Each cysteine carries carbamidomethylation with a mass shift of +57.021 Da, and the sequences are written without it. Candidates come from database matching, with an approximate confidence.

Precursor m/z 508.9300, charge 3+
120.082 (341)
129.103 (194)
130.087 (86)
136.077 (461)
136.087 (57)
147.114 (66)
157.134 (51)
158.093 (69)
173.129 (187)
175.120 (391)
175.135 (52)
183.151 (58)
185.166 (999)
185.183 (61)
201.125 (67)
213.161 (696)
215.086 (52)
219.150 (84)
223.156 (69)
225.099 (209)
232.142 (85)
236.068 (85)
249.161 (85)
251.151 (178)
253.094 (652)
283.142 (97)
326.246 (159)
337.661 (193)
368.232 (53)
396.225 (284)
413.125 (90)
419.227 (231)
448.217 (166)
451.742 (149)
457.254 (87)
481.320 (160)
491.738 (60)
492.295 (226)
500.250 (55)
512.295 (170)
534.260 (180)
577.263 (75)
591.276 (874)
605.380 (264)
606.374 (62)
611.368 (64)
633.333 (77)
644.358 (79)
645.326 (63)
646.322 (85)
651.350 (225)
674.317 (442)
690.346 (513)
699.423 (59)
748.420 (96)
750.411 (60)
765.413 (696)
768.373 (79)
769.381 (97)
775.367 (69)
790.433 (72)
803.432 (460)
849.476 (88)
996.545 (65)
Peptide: HLLDTAVTPESADR - very high
Modifications: none
Molecular formula: C64H105N19O24
Monoisotopic mass: 1523.7580 Da
Mass error: +6.7 ppm
Matched intensity: 16%
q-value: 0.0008
Order taken from the database: H1-L2, L3-A6, S11-D13
Fragment ions:
y1-NH3 158.093
y1 175.120
a2 223.156
b2 251.151
y6^2+ 337.661
y4 448.217
y5 577.263
b6-H2O 633.333
b6 651.350
y6 674.317
b7 750.411
y7 775.367

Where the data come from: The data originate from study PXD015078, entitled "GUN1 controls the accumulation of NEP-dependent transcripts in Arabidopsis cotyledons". Species sampled: Arabidopsis thaliana. Experimental condition: strain: Col-0; genotype: wild type; material: seedlings (cotyledons); treatment: lincomycin; time: 6 days after sowing; extract: soluble protein fraction. The proteins were cleaved with trypsin. Measurements were performed with Q Exactive as the instrument.